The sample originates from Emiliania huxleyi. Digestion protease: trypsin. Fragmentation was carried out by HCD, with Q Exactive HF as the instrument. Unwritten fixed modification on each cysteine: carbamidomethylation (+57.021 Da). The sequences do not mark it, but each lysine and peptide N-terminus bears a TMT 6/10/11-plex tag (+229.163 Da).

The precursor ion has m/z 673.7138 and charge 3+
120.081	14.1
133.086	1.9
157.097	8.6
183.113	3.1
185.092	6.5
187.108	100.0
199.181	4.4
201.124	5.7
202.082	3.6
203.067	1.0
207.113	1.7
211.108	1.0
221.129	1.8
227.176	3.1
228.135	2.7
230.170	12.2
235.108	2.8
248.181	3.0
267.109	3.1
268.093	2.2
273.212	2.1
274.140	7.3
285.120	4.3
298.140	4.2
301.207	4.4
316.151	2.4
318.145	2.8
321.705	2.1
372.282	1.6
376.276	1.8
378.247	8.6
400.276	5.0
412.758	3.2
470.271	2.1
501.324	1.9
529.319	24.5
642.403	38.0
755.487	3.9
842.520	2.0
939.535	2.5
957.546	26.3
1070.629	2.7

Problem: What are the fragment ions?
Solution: 187.11 is y2+, 642.40 is b4+, 957.55 is b7+, 529.32 is b3+, 120.08 is imm(F), 230.17 is cleaved tag, 157.10 is internal SP-CO, 274.14 is y3+, 185.09 is internal SP, 201.12 is internal LS, 400.28 is b2+, 199.18 is internal LL-CO, 301.21 is b1+, 298.14 is internal LSD-H2O, 755.49 is b5+, 202.08 is internal NS, 183.11 is internal LS-H2O, 227.18 is internal LL, 235.11 is internal FS, 228.14 is internal LN, 1070.63 is b8+, 939.54 is b7-H2O+, 316.15 is internal LSD, 273.21 is a1+, 842.52 is b6+, 501.32 is a3+, 207.11 is internal FS-CO, 372.28 is a2+, 203.07 is internal SD

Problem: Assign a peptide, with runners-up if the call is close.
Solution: AVELLSDILLNSTFSPA
Confidence: 99%

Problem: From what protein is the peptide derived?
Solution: Mitochondrial processing peptidase (EMIHUDRAFT_446942, R1DQC8), residues 127 to 143; the same sequence is also encoded elsewhere (other genes: 1).